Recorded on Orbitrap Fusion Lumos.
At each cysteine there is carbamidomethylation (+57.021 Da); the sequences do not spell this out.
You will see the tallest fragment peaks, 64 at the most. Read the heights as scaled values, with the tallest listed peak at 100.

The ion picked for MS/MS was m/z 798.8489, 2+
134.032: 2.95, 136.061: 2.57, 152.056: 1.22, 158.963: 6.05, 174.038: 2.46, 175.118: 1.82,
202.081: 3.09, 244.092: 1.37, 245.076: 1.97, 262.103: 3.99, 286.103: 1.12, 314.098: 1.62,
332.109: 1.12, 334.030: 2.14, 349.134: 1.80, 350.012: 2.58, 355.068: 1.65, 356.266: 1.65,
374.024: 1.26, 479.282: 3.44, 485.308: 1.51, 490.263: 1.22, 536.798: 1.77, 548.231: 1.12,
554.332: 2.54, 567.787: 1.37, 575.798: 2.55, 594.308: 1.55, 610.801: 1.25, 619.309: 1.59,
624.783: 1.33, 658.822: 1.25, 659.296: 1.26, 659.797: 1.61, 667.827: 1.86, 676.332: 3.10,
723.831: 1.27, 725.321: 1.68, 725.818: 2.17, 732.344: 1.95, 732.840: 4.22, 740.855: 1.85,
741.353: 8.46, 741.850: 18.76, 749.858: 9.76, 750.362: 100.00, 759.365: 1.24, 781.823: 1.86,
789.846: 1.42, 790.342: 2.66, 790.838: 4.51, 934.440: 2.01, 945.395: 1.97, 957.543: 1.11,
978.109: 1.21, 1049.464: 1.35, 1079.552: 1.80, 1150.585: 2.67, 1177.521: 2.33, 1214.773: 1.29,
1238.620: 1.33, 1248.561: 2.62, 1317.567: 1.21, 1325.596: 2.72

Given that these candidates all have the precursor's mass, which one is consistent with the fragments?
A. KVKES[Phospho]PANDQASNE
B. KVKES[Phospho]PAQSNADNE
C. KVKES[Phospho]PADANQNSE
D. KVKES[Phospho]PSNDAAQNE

It's A: KVKES[Phospho]PANDQASNE. Ion matches (b and y): 12 for A, 6 for B, 7 for C and 5 for D.

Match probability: 0.99
Fragment annotation: y2-H2O (244.09) | y2-NH3 (245.08) | y2 (262.10) | y3-NH3 (332.11) | y3 (349.13) | b3 (356.27) | b4 (485.31) | y5 (548.23) | b5-H3PO4 (554.33) | b11-H3PO4++ (575.80) | b12-H3PO4++ (619.31) | b11++ (624.78) | b12-H2O++ (659.30) | b12-H2O++ M+1 (659.80) | b13-H3PO4++ (676.33) | b13++ (725.32) | b13++ M+1 (725.82) | precursor-H3PO4++ (749.86) | precursor-H2O++ (789.85) | precursor-NH3++ (790.34) | precursor-NH3++ M+1 (790.84) | b8 (934.44) | y9 (945.40) | b9 (1049.46) | b10-H3PO4 (1079.55) | b11-H3PO4 (1150.59) | b10 (1177.52) | b11 (1248.56)